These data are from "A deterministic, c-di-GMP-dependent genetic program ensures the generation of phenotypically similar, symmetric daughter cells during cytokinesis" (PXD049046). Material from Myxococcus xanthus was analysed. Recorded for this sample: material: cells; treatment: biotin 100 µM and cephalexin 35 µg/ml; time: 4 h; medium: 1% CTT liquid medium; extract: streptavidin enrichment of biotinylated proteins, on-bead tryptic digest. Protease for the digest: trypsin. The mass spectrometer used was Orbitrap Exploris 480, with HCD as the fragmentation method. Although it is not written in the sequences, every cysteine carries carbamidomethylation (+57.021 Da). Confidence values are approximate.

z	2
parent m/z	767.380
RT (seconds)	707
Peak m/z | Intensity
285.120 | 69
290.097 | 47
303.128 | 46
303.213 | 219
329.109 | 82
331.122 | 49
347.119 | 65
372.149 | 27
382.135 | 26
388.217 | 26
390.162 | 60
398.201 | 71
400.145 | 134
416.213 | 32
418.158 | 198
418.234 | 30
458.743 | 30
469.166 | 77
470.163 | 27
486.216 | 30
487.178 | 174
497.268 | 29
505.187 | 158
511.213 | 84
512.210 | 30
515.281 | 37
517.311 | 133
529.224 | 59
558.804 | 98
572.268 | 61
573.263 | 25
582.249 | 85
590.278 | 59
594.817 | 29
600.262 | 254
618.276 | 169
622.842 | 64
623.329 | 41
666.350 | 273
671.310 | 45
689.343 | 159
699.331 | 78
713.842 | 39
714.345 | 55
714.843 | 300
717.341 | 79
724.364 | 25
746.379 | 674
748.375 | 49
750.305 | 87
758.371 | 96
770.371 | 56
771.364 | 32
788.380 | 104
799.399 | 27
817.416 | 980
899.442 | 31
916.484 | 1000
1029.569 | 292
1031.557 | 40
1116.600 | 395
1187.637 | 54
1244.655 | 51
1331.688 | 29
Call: SDSGASIVAGGDVDRK
Probability correct: 0.99
Alternatives: none
Modified residues: none
Elemental formula: C61H104N20O26
Monoisotopic mass: 1532.7431 Da
Backbone bonds with an ion: 10 of 15
Taxon: Myxococcus xanthus
Order not fixed by the main ion series: S1-D2, G10-D12, V13-D14, R15-K16
Peak identities: 303.21 -> y2 +RK, 517.31 -> y4 +VD, 746.38 -> y7 +GGD, 817.42 -> y8 +A, 916.48 -> y9 +V, 458.74 -> y9^2, 1029.57 -> y10 +I, 515.28 -> y10^2, 1116.60 -> y11 +S, 558.80 -> y11^2, 1187.64 -> y12 +A, 1244.66 -> y13 +G, 1331.69 -> y14 +S, 666.35 -> y14^2, 290.10 -> b3 +SDS, 347.12 -> b4 +G, 418.16 -> b5 +A, 505.19 -> b6 +S, 618.28 -> b7 +I, 717.34 -> b8 +V, 788.38 -> b9 +A, 799.40 -> y8-H2O, 329.11 -> b4-H2O, 400.15 -> b5-H2O, 487.18 -> b6-H2O, 600.26 -> b7-H2O, 699.33 -> b8-H2O, 770.37 -> b9-H2O, 390.16 -> a5, 590.28 -> a7, 689.34 -> a8, 758.37 -> precursor-H2O^2, 303.13 -> internal SGAS, 331.12 -> internal DSGA